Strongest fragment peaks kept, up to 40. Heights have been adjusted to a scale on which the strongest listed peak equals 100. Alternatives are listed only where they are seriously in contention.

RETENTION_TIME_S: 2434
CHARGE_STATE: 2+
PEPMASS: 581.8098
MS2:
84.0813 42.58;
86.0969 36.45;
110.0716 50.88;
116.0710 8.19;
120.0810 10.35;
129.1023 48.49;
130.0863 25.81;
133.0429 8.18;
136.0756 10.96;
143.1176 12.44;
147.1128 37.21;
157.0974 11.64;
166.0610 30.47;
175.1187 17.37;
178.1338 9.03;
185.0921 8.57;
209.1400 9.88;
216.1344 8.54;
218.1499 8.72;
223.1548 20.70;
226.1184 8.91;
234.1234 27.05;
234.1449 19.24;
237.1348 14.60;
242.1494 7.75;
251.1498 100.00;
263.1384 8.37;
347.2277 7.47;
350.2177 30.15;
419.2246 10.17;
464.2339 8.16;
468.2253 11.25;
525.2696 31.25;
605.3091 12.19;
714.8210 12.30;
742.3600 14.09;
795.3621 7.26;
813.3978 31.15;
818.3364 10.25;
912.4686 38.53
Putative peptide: LHVAHWNSAK
How sure: 99%
Modified residues: none
Formula: C53H79N17O13
Mass error: +0.6 ppm
Protein match: Carbonic anhydrase 1 (CA1, P00915)
Location: 119-128
Taxon: Homo sapiens
Measured neutral mass: 1161.605 Da
Fragment ions: 147.1128 y1 +K, 218.1499 y2 +A, 419.2246 y4 +NS, 605.3091 y5 +W, 742.3600 y6 +H, 813.3978 y7 +A, 912.4686 y8 +V, 525.2696 y9++ +H, 251.1498 b2 +LH, 350.2177 b3 +V, 129.1023 y1-H2O, 130.0863 y1-NH3, 464.2339 b8-H2O++, 223.1548 a2, 209.1400 int(HV-CO), 237.1348 int(HV), 84.0813 imm(K-NH3), 86.0969 imm(L/I), 110.0716 imm(H)

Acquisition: Derived from Homo sapiens. Conditions of this sample: material: peripheral blood mononuclear cell nuclear extract; treatment: none (nuclear proteome); extract: nuclear extract, FASP digest; method: label-free, UPS2 spike-in. The fragmentation method was HCD.